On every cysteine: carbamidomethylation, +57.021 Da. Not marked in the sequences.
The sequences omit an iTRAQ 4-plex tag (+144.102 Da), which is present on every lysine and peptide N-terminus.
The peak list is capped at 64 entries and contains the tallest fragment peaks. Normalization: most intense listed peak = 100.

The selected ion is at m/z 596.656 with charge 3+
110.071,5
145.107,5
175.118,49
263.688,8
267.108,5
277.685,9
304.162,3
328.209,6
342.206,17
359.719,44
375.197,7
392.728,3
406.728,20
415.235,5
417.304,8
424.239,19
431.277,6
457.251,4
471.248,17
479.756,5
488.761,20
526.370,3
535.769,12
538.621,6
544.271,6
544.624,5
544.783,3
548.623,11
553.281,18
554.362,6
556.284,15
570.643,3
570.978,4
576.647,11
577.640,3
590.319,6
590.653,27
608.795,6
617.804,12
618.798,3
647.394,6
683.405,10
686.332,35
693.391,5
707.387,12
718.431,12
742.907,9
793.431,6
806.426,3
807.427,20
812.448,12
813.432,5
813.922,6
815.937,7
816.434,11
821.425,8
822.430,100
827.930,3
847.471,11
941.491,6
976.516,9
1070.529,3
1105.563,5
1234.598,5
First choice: KHEEEEAKAER (very high)
Chemical formula: C67[13C]9H126N21[15N]3O25 | Theoretical neutral mass: 1786.9539 Da | Cleavages seen: 10 of 10 | Taxon: Homo sapiens | Observed mass: 1786.946 Da | Residues the ladder does not order: none
Peak annotations:
175.118  y(1)
359.719  y(5)^2
686.332  y(10)^2
590.653  parent-H2O^3
807.427  b(10)^2
488.761  y(7)^2
406.728  b(4)^2
424.239  y(6)^2
553.281  y(8)^2
342.206  b(3)^2
471.248  b(5)^2
718.431  y(5)
617.804  y(9)^2
707.387  b(8)^2
535.769  b(6)^2
812.448  b(4)
847.471  y(6)
683.405  b(3)
742.907  b(9)^2
976.516  y(7)
277.685  b(2)^2
417.304  b(1)
375.197  y(3)
647.394  y(4)
544.271  y(8)-H2O^2
554.362  b(2)
941.491  b(5)
608.795  y(9)-H2O^2
415.235  y(6)-H2O^2
479.756  y(7)-H2O^2
110.071  imm H
267.108  HE internal
1234.598  y(9)
1105.563  y(8)
526.370  a(2)
1070.529  b(6)
304.162  y(2)

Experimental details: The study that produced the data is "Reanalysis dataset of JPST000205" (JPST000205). Organism of origin: Homo sapiens. The sample: strain: HCT116; material: cells; health: colorectal cancer; itraq mix: metastatic clone (116, 117) vs non-metastatic parent clone (114, 115). Peptides were generated by digestion with trypsin. Acquisition was done on LTQ Orbitrap Velos.